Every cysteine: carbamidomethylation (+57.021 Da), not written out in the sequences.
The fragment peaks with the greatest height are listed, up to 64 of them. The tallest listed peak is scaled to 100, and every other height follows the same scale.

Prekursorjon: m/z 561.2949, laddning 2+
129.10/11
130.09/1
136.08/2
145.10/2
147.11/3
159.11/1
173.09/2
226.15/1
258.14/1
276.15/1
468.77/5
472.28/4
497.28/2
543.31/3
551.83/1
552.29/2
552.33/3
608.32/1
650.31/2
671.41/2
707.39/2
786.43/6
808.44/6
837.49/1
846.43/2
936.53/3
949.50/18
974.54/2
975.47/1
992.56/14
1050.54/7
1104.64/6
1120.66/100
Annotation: 147.11 is y1+ +K; 276.15 is y2+ +E; 472.28 is y4+ +PV; 543.31 is y5+ +A; 671.41 is y6+ +K; 786.43 is y7+ +D; 949.50 is y8+ +Y; 1050.54 is y9+ +T; 173.09 is b2+ +AT; 650.31 is b6+; 846.43 is b8+ +PV; 975.47 is b9+ +E; 129.10 is y1-H2O+; 130.09 is y1-NH3+; 258.14 is y2-H2O+; 145.10 is a2+; 552.29 is p-H2O++; 136.08 is immonium Y
ID: ATYDKAPVEK (prob. 99%)
PTMs: none; Molecular formula: C50H80N12O17; Monoisotopic mass: 1120.5764 Da; Explained intensity: 32%; Cleavages seen: 8 of 9; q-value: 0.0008; Source protein: Protein tyrosine phosphatase type IVA 2 (PTP4A2, Q12974); Protein's organism: Homo sapiens; Precursor neutral mass: 1120.575 Da; Order not fixed by the main ion series: P7-V8

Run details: organism=Homo sapiens. Keep in mind that nobody digested this sample with a protease before measuring it. Source instrument: Orbitrap Fusion Lumos.